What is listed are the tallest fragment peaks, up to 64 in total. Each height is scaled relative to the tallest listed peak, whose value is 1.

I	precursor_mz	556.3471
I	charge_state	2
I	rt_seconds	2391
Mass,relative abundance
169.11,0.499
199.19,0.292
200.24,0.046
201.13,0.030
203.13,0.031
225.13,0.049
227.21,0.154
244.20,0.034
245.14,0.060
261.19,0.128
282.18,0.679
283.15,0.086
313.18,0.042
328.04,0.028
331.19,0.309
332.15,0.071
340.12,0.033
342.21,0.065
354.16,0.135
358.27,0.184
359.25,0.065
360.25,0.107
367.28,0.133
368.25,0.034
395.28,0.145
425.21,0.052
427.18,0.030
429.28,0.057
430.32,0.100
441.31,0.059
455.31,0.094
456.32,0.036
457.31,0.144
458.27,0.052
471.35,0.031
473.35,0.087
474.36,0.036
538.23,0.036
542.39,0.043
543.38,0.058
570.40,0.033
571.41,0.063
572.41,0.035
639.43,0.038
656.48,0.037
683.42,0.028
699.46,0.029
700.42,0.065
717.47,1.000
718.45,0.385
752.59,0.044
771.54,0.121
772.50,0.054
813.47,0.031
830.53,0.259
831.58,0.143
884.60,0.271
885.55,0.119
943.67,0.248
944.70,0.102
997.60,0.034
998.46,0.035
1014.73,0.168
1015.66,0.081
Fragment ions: 261.19 is y2, 360.25 is y3, 473.35 is y4, 717.47 is y6, 830.53 is y7, 943.67 is y8, 1014.73 is y9, 169.11 is b2, 282.18 is b3, 395.28 is b4, 639.43 is b6, 752.59 is b7, 244.20 is y2-NH3, 342.21 is y3-H2O, 455.31 is y4-H2O, 699.46 is y6-H2O, 700.42 is y6-NH3, 813.47 is y7-NH3, 997.60 is y9-NH3, 367.28 is a4, 718.45 is y6 13C, 831.58 is y7 13C, 944.70 is y8 13C, 1015.66 is y9 13C
Candidates, best first:
#1 PAIIPFLVNK - 0.99
Molecular formula: C55H90N12O12; Monoisotopic mass: 1110.6801 Da; Error: -0.4 ppm; Explained intensity: 59%; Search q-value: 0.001; Stretches of unproven order: P5-F6, N9-K10

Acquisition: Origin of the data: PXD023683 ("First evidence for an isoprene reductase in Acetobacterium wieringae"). Sample details: organism: enrichment culture (Acetobacterium wieringae and Comamonas sp.); material: cells; medium: H2/bicarbonate minimal medium; treatment: no isoprene; time: 10 days. Digestion protease: trypsin. Measured on Orbitrap Fusion Lumos (HCD). Expect fragment mass errors of up to 0.5 m/z.